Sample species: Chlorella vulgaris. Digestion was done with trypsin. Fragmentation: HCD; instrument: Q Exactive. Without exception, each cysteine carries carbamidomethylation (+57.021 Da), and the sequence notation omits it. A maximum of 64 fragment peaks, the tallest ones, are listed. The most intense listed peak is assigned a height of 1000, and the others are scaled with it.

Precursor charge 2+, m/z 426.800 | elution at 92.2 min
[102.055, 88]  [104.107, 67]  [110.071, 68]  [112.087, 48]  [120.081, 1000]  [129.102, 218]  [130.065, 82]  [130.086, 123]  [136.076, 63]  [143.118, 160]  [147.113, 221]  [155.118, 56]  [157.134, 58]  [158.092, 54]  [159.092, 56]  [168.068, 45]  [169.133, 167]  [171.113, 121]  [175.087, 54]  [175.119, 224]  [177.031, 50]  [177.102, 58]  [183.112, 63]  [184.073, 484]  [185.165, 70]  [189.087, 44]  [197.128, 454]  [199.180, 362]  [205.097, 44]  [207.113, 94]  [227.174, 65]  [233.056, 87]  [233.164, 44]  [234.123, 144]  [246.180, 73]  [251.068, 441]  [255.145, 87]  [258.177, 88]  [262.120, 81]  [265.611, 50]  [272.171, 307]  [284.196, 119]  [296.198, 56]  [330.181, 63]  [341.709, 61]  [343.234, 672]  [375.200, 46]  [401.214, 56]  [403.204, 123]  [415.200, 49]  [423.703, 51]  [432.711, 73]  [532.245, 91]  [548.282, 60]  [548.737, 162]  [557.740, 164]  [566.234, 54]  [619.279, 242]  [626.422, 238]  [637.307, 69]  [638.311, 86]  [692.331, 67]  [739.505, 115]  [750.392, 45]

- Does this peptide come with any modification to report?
  None.

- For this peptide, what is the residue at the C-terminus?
  Residue: lysine (K).

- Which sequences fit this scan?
  - ILGLIPVK	almost certain

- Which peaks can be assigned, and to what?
  y1-H2O at 129.102 | y1-NH3 at 130.086 | y1 at 147.113 | a2 at 199.180 | b2 at 227.174 | y2 at 246.180 | b3 at 284.196 | y3 at 343.234 | y6 at 626.422 | y7 at 739.505